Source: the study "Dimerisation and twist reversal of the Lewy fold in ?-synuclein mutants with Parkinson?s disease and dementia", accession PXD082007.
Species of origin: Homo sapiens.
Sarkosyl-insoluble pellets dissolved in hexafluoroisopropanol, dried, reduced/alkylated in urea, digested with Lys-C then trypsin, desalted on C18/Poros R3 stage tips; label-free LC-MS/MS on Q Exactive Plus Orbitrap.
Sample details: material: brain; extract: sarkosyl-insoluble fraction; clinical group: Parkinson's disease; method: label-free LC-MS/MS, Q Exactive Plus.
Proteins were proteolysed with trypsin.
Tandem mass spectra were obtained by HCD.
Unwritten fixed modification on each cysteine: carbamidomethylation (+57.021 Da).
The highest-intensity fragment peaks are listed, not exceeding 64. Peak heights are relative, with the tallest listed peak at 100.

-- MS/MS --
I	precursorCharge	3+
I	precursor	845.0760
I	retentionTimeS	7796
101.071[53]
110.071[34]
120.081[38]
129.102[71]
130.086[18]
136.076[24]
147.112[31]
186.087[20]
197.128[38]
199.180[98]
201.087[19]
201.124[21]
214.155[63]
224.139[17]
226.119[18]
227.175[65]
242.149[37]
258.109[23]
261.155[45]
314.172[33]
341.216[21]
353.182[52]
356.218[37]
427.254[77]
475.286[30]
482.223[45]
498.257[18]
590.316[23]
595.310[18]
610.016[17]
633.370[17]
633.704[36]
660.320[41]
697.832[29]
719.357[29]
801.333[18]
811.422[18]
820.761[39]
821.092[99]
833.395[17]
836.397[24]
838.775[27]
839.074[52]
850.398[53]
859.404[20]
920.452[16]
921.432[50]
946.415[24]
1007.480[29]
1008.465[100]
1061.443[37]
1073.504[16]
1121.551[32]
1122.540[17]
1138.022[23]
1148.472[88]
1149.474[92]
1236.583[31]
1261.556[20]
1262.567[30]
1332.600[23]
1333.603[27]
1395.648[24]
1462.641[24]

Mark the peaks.
- a1, 101.071
- y1-H2O, 129.102
- y1-NH3, 130.086
- y1, 147.112
- a2, 214.155
- b2-H2O, 224.139
- b2, 242.149
- y2, 261.155
- b3-NH3, 353.182
- y4, 475.286
- b4-NH3, 482.223
- y5, 590.316
- b5-NH3, 595.310
- b12-H2O 2+, 697.832
- y6, 719.357
- p-H2O 3+, 839.074
- y7, 850.398
- y8, 921.432
- y9, 1008.465
- y19-H2O 2+, 1073.504
- y10, 1121.551
- y20-NH3 2+, 1138.022
- y11, 1236.583
- b12-NH3, 1395.648

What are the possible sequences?
QLQELEDKQNADISAMQ[Deamidated]DTINK (0.99)

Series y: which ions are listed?
y1, y2, y4, y5, y6, y7, y8, y9, y10 and y11.